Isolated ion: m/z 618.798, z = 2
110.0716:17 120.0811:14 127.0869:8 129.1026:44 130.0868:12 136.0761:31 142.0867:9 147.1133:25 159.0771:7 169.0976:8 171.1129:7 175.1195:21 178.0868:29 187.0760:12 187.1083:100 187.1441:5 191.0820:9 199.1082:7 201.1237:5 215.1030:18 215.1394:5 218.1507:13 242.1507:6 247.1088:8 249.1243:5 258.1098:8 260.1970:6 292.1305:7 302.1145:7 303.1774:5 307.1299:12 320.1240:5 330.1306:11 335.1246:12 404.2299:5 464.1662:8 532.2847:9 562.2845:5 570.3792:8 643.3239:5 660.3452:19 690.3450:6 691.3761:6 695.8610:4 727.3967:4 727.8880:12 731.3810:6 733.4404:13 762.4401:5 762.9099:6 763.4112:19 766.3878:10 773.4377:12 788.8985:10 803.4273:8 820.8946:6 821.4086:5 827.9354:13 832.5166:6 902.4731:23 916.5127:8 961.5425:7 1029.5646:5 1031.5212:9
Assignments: {"F immonium": 120.0811, "y1+": 175.1195, "y2+": 303.1774, "y5+": 691.3761, "y6+": 762.4401}
Likeliest peptide: ESEEAQIFQR
Match probability: 0.75
Other possibilities: M(+15.99)GWREGEGLGK selected as M+1 [0.10]
Different peptides fit this precursor.
Neutral mass: 1235.581 Da

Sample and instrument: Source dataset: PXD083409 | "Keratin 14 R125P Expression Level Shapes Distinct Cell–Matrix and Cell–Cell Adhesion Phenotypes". Species of origin: Homo sapiens. Cells grown 72 h, crosslinked with DTBP, lysed in RIPA, cell bodies washed off, adhesion complexes scraped, acetone-precipitated, in-gel trypsin digested; nanoLC-MS/MS (UltiMate 3000, Q Exactive HF, 60 min gradient), Mascot/Scaffold spectral counting. Recorded for this sample: material: integrin adhesion complexes from keratinocytes; time: 72 h culture; extract: DTBP-crosslinked integrin adhesion complex isolation, in-gel trypsin digestion. Digested with trypsin. Instrument | Q Exactive HF.